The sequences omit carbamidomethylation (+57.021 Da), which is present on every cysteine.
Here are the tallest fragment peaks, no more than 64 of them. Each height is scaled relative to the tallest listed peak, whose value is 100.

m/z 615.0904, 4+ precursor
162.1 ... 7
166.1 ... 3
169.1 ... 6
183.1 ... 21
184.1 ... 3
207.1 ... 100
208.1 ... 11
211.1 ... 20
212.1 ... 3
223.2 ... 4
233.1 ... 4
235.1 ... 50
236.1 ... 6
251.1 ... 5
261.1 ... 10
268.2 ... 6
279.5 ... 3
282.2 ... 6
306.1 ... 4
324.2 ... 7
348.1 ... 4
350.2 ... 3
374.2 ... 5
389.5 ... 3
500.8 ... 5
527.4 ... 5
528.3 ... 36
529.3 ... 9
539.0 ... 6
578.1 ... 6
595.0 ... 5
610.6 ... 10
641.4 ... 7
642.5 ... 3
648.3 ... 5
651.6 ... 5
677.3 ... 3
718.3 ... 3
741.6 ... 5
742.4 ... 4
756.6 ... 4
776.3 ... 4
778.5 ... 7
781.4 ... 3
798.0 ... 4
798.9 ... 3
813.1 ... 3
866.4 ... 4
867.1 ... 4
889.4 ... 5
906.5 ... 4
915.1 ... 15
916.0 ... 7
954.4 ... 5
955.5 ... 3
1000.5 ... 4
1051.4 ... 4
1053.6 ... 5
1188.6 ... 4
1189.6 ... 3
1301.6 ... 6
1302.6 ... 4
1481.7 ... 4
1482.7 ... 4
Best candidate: SFAPILPHLAEEVFQHIPYIK(+8.01) - 99%
Mods: a heavy SILAC label on K21; Precursor error: -0.9 ppm; Source protein: Isoleucine--tRNA ligase, mitochondrial (IARS2, Q9NSE4); Neutral mass: 2456.332 Da
Peak annotations: a2 207.1, b2 235.1, y2 268.2, b3 306.1, y8++ 527.4, y4 528.3, y4 M+1 529.3, y12++ 741.6, b14++ 776.3, y6 778.5, y13++ 798.0, y14++ 866.4, y7 906.5, y15++ 915.1, y8 1053.6, y12 1481.7, y12 M+1 1482.7

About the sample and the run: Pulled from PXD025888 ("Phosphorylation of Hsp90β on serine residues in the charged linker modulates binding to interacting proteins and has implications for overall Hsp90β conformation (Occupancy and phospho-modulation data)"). Biological source: Homo sapiens. Run on Orbitrap Fusion. The fragment scans are low resolution (about ±0.5 m/z).